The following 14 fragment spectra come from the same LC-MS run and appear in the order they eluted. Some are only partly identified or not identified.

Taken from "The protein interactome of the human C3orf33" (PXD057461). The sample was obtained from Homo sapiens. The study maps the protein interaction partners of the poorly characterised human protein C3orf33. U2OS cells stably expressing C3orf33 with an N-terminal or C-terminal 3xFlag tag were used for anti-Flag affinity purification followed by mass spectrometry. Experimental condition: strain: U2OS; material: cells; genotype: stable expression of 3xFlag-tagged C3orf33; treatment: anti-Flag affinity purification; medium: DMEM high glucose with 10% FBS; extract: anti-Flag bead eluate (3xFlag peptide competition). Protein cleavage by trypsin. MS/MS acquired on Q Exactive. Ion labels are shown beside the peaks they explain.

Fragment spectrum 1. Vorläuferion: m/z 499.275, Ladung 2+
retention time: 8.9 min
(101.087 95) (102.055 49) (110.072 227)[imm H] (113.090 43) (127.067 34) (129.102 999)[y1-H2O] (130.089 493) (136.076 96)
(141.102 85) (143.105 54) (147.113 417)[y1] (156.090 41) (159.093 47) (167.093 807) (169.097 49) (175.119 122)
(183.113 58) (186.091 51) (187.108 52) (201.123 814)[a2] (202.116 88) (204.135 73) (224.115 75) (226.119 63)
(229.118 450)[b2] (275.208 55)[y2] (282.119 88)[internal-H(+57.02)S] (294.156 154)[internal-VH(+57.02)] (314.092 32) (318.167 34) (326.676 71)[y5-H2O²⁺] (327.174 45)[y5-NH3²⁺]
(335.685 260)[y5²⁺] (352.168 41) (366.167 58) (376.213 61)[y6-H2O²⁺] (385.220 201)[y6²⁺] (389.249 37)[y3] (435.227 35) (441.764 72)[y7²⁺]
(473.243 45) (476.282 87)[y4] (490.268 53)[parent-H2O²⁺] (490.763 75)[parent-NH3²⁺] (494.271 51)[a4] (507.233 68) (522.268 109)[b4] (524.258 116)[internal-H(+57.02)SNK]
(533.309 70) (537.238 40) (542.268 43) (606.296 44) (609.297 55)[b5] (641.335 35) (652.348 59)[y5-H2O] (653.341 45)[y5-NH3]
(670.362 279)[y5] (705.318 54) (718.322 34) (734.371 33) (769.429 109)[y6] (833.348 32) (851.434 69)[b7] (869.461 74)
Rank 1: DLVH(+57.02)SNKK
Conf.: strong, 90%
PTMs: carbamidomethylation on H4
Explained intensity: 61%
Species: Homo sapiens
Measured neutral mass: 996.535 Da
Stretches of unproven order: none

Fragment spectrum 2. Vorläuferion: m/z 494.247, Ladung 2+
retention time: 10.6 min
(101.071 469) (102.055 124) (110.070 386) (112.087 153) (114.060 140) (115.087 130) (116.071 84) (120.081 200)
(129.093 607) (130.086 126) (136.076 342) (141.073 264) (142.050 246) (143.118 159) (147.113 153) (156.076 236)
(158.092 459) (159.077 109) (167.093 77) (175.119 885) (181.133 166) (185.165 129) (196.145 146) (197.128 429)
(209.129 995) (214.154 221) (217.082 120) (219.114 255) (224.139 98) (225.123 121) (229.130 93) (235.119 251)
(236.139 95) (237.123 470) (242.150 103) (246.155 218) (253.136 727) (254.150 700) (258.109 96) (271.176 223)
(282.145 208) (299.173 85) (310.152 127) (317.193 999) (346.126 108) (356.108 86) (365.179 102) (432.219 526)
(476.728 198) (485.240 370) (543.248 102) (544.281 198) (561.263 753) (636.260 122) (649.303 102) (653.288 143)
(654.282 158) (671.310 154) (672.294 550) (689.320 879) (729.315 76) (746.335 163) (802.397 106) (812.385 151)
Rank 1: none found
Measured neutral mass: 986.479 Da

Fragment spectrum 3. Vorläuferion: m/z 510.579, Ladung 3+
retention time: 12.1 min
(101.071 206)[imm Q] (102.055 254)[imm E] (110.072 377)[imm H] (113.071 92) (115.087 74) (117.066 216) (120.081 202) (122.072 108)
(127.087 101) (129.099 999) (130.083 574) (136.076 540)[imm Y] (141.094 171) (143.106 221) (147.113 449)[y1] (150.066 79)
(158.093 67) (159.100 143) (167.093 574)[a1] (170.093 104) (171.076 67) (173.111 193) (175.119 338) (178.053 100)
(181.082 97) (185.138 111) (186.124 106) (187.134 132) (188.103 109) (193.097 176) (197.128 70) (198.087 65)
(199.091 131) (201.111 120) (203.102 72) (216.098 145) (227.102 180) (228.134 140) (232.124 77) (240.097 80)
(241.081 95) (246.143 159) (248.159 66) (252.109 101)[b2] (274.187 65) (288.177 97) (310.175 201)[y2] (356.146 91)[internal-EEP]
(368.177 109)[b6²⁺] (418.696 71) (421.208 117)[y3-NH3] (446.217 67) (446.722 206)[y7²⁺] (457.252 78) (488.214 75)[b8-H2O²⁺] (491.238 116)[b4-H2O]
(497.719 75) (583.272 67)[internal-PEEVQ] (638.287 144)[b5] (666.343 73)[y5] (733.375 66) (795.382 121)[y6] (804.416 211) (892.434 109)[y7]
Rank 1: H(+57.02)GKEEPEEVQYK
Conf.: weak, 40%
Alternative assignments: (+57.02)-HGKEEPEEVQYK (very weak, 35%)
Measured neutral mass: 1528.715 Da

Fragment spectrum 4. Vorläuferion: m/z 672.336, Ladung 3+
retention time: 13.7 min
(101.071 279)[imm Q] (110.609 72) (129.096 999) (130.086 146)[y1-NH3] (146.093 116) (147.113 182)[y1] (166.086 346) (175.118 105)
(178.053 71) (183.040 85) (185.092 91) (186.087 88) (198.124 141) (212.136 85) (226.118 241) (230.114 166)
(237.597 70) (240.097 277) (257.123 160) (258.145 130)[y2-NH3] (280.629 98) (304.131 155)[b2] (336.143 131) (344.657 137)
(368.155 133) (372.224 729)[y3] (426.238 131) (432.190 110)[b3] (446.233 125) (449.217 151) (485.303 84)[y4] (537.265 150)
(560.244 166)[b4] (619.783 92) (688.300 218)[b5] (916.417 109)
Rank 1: (+57.02)-VM(+15.99)QQQQQTTQQQLPQK
Conf.: weak, 40%
Measured neutral mass: 2013.986 Da

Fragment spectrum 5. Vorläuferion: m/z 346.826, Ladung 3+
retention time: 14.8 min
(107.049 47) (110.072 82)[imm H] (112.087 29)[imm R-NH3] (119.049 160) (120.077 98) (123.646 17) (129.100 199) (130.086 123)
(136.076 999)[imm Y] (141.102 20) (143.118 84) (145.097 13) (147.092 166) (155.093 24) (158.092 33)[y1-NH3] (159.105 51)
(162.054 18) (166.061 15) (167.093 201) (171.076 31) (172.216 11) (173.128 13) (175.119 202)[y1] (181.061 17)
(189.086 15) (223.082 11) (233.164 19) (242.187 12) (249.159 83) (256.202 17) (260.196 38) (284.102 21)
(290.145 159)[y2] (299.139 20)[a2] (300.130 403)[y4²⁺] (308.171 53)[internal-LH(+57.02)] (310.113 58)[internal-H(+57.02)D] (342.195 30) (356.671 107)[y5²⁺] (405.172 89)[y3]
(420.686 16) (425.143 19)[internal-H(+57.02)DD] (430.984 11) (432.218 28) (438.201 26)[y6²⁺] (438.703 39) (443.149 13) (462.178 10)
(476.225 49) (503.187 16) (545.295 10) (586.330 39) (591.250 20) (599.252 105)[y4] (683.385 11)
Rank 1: YYLH(+57.02)DDR
Conf.: moderate, 75%
Measured neutral mass: 1037.456 Da

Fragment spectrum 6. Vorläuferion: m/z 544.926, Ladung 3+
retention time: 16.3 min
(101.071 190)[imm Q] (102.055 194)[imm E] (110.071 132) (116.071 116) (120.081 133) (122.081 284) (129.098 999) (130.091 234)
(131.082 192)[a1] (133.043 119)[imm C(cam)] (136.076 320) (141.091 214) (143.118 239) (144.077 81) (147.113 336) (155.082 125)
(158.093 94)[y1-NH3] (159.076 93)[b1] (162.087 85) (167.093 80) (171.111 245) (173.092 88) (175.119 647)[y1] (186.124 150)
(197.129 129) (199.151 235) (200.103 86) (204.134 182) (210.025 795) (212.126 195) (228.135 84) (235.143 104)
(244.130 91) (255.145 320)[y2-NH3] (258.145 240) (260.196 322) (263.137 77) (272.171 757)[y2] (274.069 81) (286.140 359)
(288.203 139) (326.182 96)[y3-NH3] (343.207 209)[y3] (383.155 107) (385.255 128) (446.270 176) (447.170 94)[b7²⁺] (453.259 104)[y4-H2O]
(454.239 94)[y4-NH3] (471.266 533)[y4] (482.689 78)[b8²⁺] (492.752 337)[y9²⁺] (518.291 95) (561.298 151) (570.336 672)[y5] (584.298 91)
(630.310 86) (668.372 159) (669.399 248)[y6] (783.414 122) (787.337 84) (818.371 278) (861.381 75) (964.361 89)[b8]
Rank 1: (+57.02)-TSC(+57.02)KDDEAVVQAPR
Conf.: strong, 85%
PTMs: carbamidomethylation on the N-terminus and carbamidomethylation on C3
Explained intensity: 38%
Species: Homo sapiens
Measured neutral mass: 1631.756 Da
Stretches of unproven order: S2-D5, D6-E7

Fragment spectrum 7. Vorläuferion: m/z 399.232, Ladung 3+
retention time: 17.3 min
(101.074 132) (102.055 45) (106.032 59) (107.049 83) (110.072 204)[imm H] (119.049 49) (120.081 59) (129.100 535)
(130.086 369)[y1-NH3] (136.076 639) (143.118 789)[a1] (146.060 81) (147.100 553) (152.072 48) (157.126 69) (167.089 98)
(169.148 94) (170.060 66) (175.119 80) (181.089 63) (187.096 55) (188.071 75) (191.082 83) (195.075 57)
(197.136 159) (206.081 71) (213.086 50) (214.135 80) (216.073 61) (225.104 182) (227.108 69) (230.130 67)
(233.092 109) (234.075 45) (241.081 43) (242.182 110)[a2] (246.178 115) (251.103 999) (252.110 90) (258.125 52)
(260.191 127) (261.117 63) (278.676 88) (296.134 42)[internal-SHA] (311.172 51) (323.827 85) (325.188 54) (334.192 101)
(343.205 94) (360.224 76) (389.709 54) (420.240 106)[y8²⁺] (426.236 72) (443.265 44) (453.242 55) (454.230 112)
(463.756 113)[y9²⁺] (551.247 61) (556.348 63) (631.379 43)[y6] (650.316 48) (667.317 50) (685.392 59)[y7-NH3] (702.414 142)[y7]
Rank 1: (+57.02)-IVSHANTGVLK
Conf.: weak, 40%
Measured neutral mass: 1194.674 Da

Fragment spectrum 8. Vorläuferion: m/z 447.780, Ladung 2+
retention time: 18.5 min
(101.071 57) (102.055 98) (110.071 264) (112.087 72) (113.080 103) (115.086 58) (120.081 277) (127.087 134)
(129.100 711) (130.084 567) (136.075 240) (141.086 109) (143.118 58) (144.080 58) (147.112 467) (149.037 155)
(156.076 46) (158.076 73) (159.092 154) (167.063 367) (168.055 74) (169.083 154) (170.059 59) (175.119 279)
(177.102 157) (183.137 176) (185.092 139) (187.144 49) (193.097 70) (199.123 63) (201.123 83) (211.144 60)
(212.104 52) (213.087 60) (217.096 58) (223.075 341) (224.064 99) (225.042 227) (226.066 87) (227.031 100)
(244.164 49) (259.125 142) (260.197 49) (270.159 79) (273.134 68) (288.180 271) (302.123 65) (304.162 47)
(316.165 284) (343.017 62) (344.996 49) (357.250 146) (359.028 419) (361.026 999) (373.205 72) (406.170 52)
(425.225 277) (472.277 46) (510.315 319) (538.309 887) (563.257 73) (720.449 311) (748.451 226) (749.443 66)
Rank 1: unassigned
Measured neutral mass: 893.545 Da

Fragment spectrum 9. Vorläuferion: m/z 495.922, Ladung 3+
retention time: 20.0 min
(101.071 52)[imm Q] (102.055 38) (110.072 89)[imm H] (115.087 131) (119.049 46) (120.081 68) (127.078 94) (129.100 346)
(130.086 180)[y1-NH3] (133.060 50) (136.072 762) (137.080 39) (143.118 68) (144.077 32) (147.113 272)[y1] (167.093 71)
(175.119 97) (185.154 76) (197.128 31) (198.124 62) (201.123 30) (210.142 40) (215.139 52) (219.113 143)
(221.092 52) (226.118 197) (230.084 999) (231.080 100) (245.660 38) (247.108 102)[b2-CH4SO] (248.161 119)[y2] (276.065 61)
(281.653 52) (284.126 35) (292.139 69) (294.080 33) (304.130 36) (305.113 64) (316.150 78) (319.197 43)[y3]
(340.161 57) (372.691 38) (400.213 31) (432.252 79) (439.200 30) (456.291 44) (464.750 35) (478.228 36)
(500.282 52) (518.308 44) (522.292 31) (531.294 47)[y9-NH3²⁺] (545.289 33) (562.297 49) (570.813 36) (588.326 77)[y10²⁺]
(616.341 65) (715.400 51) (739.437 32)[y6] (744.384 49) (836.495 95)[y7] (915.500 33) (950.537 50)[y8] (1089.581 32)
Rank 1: YM(+15.99)PQNPH(+57.02)IIATK
Conf.: moderate, 70%
Measured neutral mass: 1484.744 Da

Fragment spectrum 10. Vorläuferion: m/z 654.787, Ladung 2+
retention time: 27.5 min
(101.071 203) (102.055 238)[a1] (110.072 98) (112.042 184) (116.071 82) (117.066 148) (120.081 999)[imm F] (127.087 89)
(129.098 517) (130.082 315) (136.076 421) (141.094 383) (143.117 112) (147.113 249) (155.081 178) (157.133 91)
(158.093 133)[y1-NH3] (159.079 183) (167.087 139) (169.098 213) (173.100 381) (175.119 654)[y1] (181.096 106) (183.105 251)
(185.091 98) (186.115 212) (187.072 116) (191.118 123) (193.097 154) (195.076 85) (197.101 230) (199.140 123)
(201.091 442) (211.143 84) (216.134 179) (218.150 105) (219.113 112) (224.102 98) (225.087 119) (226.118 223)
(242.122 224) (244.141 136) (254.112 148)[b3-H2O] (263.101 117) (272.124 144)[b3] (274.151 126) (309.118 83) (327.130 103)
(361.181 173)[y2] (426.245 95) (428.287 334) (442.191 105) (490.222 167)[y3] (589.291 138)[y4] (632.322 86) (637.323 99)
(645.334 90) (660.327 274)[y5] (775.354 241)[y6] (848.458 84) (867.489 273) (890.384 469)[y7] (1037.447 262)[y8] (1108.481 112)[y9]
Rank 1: EAAFDDAVEE(+57.02)R
Conf.: moderate, 70%
Measured neutral mass: 1307.559 Da

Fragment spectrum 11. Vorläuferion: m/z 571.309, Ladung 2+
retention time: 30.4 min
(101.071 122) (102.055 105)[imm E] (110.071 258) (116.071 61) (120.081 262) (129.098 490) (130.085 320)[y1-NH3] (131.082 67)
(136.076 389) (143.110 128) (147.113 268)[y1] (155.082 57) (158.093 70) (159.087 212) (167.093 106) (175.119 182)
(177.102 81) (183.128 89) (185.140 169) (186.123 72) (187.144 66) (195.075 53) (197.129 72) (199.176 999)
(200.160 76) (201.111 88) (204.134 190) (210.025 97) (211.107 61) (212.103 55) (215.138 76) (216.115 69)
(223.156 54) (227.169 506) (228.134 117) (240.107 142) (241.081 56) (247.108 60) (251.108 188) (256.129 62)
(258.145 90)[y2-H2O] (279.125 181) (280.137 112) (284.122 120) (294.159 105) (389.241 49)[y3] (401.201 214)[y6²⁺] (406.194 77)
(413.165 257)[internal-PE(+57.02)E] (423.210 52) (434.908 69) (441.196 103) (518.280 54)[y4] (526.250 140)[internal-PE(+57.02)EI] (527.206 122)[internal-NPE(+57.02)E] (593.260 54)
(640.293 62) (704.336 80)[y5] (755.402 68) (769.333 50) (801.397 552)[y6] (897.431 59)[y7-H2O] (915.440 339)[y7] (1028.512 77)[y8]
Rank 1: ILNPE(+57.02)EIEK
Conf.: moderate, 70%
Measured neutral mass: 1140.603 Da

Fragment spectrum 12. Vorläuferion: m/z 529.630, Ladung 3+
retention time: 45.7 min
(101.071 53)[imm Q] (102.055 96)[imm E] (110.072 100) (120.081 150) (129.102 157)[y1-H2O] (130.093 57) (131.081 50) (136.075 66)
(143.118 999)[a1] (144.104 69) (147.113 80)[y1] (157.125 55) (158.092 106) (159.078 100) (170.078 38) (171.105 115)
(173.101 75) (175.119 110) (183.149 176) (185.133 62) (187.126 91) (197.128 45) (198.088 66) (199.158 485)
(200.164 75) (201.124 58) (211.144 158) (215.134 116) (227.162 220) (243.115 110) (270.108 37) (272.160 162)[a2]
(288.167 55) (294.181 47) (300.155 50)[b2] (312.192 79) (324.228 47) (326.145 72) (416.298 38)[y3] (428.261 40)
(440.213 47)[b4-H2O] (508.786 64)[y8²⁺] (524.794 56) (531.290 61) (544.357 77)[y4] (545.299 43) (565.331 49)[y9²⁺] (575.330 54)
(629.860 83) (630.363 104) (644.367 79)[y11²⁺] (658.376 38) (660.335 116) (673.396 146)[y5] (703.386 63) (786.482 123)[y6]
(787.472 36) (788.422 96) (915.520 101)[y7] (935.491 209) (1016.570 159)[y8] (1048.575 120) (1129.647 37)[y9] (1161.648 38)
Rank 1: (+57.02)-LESALTELEQLRK
Conf.: weak, 60%
Alternative assignments: LE(+57.02)SALTELEQLRK (very weak, 10%)
Measured neutral mass: 1585.868 Da

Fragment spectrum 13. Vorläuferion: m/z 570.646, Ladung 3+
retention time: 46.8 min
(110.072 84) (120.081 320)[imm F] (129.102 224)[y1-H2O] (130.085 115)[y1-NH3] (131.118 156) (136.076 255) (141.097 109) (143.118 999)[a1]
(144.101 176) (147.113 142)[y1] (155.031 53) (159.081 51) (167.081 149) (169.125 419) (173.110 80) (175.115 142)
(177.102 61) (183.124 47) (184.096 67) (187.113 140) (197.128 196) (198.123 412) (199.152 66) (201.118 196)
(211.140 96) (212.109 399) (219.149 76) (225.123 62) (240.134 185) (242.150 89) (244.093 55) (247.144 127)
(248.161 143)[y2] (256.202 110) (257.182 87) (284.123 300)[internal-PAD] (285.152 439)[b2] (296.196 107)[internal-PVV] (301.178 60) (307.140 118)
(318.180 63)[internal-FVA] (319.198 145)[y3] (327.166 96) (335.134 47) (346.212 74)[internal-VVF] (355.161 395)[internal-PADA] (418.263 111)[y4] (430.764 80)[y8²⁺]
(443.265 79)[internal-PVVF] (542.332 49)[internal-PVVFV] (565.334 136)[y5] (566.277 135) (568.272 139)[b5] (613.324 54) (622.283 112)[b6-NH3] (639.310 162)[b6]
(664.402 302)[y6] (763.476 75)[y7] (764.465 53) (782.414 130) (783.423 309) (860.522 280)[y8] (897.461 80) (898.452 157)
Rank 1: (+57.02)-LNPADAPNPVVFVATK
Conf.: moderate, 70%
Measured neutral mass: 1708.916 Da

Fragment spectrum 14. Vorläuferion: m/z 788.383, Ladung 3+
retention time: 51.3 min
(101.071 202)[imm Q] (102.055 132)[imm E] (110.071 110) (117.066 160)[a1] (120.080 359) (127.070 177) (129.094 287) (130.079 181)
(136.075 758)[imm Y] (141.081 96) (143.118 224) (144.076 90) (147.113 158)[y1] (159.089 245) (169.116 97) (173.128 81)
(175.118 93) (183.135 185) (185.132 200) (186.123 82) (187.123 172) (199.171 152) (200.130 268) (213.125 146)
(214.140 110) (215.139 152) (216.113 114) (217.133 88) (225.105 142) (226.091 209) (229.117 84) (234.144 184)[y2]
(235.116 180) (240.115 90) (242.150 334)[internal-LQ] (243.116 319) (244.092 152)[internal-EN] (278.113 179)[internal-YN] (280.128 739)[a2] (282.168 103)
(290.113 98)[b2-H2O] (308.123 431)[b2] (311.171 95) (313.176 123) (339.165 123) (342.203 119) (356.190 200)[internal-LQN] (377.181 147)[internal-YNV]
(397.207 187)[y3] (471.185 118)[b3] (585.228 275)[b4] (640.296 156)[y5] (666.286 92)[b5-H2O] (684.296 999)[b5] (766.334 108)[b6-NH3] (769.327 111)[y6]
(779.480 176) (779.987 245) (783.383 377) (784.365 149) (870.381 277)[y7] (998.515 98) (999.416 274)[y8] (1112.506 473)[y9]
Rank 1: (+57.02)-SYYNVVLQNILETENEYSK
Conf.: moderate, 75%
Measured neutral mass: 2362.127 Da